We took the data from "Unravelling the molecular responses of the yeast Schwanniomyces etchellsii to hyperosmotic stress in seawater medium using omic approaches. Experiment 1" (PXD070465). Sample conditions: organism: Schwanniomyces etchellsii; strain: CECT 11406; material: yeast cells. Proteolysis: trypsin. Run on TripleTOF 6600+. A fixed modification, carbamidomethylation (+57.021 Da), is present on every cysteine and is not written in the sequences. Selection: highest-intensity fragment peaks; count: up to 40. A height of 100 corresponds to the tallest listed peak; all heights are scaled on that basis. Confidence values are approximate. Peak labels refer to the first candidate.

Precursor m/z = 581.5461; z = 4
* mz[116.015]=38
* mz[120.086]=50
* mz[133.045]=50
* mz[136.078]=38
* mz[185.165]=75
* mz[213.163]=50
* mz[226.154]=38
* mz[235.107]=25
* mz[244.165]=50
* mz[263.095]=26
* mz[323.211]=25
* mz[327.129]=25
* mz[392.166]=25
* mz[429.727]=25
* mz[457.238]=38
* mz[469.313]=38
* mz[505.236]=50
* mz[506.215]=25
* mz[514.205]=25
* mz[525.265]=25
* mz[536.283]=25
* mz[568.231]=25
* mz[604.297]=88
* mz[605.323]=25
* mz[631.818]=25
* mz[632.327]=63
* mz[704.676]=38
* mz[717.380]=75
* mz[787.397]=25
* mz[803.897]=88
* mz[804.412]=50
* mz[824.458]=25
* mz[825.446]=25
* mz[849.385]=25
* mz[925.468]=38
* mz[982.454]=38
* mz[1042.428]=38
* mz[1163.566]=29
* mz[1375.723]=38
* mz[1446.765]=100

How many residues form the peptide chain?
20 residues long.

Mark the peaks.
* 185.165 = a2
* 226.154 = y2-H2O
* 244.165 = y2
* 457.238 = b4-H2O
* 469.313 = y4
* 604.297 = b5
* 631.818 = y11++
* 717.380 = b6
* 803.897 = y14++
* 824.458 = y7
* 1163.566 = y10
* 1375.723 = y12
* 1446.765 = y13

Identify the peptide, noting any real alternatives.
IVFDELCALVDSHEEPPKPK (99%)

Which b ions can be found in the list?
b5 and b6.